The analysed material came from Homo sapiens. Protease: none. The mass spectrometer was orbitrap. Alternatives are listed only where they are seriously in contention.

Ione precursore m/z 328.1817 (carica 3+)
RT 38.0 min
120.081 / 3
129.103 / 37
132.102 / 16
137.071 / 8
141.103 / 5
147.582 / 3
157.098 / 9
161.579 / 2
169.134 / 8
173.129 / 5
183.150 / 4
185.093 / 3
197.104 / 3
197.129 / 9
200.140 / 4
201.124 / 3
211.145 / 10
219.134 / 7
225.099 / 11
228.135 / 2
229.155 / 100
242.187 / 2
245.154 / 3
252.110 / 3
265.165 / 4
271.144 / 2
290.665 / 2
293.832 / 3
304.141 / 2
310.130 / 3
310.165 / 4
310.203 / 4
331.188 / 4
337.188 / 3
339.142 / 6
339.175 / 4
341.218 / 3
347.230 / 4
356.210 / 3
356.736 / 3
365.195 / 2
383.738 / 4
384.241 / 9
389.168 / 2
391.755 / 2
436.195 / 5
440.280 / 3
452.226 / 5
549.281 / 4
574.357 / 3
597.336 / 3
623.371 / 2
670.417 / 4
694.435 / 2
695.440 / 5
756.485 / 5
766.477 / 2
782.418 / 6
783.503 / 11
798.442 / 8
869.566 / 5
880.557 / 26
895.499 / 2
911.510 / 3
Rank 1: SPSHNLKSL, probability 0.90
Mods: none
Formula: C42H71N13O14
Theoretical neutral mass: 981.5243 Da
Precursor mass error: -1.1 ppm
Explained intensity: 13%
Source protein: WD repeat-containing protein 11 (WDR11, Q9BZH6)
Organism: Homo sapiens
Order taken from the database: N5-L6
Annotated peaks: 132.102 [y1+], 157.098 [a2+], 185.093 [b2+], 201.124 [y2-H2O+], 219.134 [y2+], 347.230 [y3+], 356.210 [y6++], 574.357 [y5+], 798.442 [y7+], 895.499 [y8+]